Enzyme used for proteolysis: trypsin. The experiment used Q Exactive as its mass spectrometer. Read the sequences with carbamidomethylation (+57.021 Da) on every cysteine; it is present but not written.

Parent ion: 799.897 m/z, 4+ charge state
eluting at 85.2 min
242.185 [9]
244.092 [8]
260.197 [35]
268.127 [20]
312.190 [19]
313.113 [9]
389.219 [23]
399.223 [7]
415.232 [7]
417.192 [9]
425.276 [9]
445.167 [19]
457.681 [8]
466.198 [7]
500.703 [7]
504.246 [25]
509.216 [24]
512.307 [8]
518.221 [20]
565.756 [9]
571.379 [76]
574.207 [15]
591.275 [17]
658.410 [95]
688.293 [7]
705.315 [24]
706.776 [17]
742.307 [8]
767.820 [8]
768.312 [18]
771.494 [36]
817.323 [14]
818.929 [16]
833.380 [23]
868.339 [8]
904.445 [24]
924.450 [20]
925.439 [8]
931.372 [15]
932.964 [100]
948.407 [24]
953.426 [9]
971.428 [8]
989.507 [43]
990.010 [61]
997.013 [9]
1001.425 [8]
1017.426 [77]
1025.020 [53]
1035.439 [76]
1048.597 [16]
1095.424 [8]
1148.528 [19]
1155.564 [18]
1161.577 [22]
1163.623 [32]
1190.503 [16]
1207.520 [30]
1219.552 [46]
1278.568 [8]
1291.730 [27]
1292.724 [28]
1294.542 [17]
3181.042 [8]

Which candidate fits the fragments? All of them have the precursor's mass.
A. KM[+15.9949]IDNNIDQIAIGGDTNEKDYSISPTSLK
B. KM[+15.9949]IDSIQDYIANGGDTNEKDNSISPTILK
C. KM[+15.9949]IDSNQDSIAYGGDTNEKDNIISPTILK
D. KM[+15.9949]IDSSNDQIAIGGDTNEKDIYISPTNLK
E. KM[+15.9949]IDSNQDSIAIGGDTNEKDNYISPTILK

KM[+15.9949]IDSNQDSIAIGGDTNEKDNYISPTILK, listed as E. Matched b and y fragment ions: 3 for A, 7 for B, 17 for C, 16 for D and 23 for E.

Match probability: 0.99
Peak labels:
242.185: y2-H2O
244.092: internal-QD
260.197: y2
312.190: internal-PTI
389.219: b3
399.223: internal-ISPT
417.192: b7^2
425.276: internal-PTIL
445.167: internal-DSNQ
466.198: b8-NH3^2
504.246: b4
509.216: b9-H2O^2
518.221: b9^2
565.756: b10-H2O^2
571.379: y5
591.275: b5
658.410: y6
688.293: b6-NH3
705.315: b6
771.494: y7
833.380: b7
904.445: y16^2
924.450: y17-NH3^2
931.372: b8-NH3
932.964: y17^2
948.407: b8
953.426: b18^2
989.507: y18^2
990.010: y18^2 isotope
1017.426: b9-H2O
1025.020: y19^2
1035.439: b9
1048.597: y9
1148.528: b10
1155.564: b11-CH4SO
1163.623: y10
1219.552: b11
1291.730: y11
1292.724: y11 isotope